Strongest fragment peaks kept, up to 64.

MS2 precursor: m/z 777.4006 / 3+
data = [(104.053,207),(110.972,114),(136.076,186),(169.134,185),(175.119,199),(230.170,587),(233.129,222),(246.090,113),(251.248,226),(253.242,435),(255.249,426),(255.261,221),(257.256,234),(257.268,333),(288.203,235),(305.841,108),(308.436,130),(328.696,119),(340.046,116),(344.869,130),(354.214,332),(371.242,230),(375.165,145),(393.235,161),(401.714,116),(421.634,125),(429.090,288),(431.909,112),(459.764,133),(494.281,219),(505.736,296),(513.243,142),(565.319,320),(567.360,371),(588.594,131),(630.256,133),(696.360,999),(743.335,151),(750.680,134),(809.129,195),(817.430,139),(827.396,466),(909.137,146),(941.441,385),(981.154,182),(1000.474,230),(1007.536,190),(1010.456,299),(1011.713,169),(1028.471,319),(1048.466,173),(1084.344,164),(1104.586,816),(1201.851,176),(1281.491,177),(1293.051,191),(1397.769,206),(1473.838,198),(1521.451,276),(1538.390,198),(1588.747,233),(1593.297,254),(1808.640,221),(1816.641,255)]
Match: [TMT6plex]-YTAMMNSVVPYNYPVPVR (secure)
Molecular formula: C104[13C]4H165N24[15N]O28S2
Calculated monoisotopic mass: 2329.1802 Da
Error: -0.1 ppm
Matched intensity: 43%
Precursor neutral mass: 2329.180 Da
Order not fixed by the main ion series: Y11-Y13, P14-V15, P16-V17
Fragment assignments:
y1 +R: 175.119
y3 +PV: 371.242
y5 +PV: 567.360
y8 +YNY: 1007.536
y9 +P: 1104.586
b1 +[TMT6plex]-Y: 393.235
b2 +T: 494.281
b3 +A: 565.319
b4 +M: 696.360
b5 +M: 827.396
b6 +N: 941.441
b7 +S: 1028.471
y3-NH3: 354.214
b7-H2O: 1010.456
a7: 1000.474
int. PYN: 375.165
imm(M): 104.053
imm(Y): 136.076
whole tag: 230.170

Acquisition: Taxon: Cyprinodon variegatus. Experimental condition: run type: fraction series; material: liver; sex: male; TMT mix: 5 ethinyl estradiol 100 ng/L pools and 5 solvent control (DMSO) pools; time: 7 days exposure. Digested with trypsin. Mass spectrometer: LTQ Orbitrap Elite.